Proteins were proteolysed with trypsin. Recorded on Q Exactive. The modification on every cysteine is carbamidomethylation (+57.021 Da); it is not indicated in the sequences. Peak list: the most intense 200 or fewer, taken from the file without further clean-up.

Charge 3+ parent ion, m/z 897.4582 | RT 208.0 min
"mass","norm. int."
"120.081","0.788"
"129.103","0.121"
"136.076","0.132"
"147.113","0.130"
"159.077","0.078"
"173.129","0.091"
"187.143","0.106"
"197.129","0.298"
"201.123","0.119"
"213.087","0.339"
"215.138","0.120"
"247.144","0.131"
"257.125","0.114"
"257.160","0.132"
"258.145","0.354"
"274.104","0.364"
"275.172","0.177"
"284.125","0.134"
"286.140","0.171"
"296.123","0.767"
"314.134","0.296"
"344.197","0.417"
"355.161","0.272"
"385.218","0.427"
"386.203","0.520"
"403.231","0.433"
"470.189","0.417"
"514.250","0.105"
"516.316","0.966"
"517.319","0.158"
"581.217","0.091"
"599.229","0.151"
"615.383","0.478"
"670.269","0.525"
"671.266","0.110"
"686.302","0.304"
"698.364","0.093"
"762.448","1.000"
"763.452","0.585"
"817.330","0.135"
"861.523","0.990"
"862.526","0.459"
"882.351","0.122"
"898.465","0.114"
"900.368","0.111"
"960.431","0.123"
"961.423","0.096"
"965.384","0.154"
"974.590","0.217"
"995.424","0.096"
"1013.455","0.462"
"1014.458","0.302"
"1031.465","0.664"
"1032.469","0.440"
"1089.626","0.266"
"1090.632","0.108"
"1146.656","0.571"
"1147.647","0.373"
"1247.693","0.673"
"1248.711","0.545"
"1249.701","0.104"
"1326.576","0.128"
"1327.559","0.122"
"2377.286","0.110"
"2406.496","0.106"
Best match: ITFPGEADEAPDTVTGDIVFVLQQK
Est. probability: 99%
Competing matches: nothing close
Mods: none; Bonds covered: 14 of 24
Explained peaks: 147.113 y1 | 275.172 y2 | 403.231 y3 | 516.316 y4 | 615.383 y5 | 762.448 y6 | 861.523 y7 | 974.590 y8 | 1089.626 y9 | 1146.656 y10 | 1247.693 y11 | 215.138 b2 | 960.431 b9 | 1031.465 b10 | 129.103 y1-H2O | 257.160 y2-H2O | 258.145 y2-NH3 | 385.218 y3-H2O | 386.203 y3-NH3 | 197.129 b2-H2O | 344.197 b3-H2O | 698.364 b7-H2O | 1013.455 b10-H2O | 1326.576 b13-H2O | 187.143 a2 | 159.077 int(TG) | 173.129 int(TV-CO) | 201.123 int(TV) | 213.087 int(PD) | 247.144 int(VF) | 257.125 int(QQ) | 274.104 int(TGD) | 284.125 int(PGE) | 286.140 int(GDI) | 296.123 int(PDT-H2O) | 314.134 int(PDT) | 355.161 int(PGEA) | 470.189 int(PGEAD) | 514.250 int(PDTVT) | 599.229 int(PGEADE) | 120.081 immonium F | 517.319 y4 13C | 763.452 y6 13C | 862.526 y7 13C | 1014.458 b10-H2O 13C | 1032.469 b10 13C | 1090.632 y9 13C